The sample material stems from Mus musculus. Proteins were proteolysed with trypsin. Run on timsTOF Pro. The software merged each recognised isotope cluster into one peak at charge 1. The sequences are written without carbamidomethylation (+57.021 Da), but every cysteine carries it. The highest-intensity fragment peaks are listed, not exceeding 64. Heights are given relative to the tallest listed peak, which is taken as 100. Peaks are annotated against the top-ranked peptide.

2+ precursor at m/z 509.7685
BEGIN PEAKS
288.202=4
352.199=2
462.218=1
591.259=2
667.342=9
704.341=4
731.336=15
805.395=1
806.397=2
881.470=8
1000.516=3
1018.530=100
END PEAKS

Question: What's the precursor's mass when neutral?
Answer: Result 1017.522 Da; calc: (m/z − 1.00728) × 2.

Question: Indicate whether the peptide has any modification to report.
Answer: The answer is yes: hydroxyisobutyrylation on K2.

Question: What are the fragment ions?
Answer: y2 288.202 | b2 352.199 | y5 667.342 | b5 731.336 | y6 881.470 | precursor 1018.530

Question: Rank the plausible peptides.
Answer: HK(hib)TYDLR
Reliability: 0.90

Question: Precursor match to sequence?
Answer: The error is -1.9 ppm relative to the theoretical m/z of 509.7694.

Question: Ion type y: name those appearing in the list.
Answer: y2, y5 and y6.